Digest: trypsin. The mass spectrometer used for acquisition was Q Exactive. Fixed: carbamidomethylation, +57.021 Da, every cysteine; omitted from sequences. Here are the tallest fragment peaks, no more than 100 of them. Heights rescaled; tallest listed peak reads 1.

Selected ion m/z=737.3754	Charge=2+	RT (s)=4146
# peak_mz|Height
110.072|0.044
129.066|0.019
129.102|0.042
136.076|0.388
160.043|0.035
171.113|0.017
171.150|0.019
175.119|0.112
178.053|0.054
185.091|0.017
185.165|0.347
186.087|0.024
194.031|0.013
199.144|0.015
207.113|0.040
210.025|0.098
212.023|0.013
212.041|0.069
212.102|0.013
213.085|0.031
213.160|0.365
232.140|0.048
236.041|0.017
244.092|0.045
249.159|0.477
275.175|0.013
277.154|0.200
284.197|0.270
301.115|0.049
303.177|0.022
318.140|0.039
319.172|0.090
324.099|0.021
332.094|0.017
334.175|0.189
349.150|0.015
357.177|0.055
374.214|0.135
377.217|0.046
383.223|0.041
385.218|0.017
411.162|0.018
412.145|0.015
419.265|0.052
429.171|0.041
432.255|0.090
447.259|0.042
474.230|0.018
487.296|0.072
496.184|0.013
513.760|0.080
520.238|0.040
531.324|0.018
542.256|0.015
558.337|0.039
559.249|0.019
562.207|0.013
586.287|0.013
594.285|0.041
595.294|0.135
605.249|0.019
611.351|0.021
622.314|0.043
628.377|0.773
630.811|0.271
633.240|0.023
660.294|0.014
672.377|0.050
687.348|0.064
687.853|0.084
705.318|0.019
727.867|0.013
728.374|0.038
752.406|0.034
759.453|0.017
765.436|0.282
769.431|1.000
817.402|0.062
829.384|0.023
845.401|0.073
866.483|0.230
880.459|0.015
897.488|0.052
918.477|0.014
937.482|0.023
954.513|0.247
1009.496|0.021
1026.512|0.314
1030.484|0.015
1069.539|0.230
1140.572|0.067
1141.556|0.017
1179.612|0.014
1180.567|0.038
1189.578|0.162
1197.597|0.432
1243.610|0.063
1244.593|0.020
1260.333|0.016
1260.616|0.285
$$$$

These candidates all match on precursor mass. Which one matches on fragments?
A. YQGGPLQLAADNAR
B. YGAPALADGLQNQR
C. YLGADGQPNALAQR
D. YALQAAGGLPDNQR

Best fit: C

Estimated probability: 99%
Ions assigned: 769.431 y7, 249.159 a2, 1197.597 y12, 136.076 Imm-Y, 954.513 y9, 1069.539 y10, 277.154 b2, 334.175 b3, 374.214 y3, 175.119 y1, 487.296 y4, 1140.572 y11, 357.177 int. LGAD, 897.488 y8, 672.377 y6, 301.115 int. DGQ, 244.092 int. GAD, 520.238 b5, 558.337 y5, 728.374 prec-18^2, 1180.567 y12-17, 752.406 y7-17, 186.087 int. GQ, 937.482 y9-17, 303.177 y2, 559.249 b6-18, 705.318 b7, 129.066 int. GA, 171.113 int. LG, 385.218 y7^2, 880.459 y8-17, 212.102 int. PN
Likely interfering peptide: VIAYCTHPVLSGR [z=2] - 213.160 b2, 232.140 y2, 284.197 b3, 319.172 y3, 432.255 y4, 447.259 b4, 531.324 y5, 628.377 y6, 765.436 y7, 845.401 b7, 866.483 y8, 1026.512 y9, 1189.578 y10, 1260.616 y11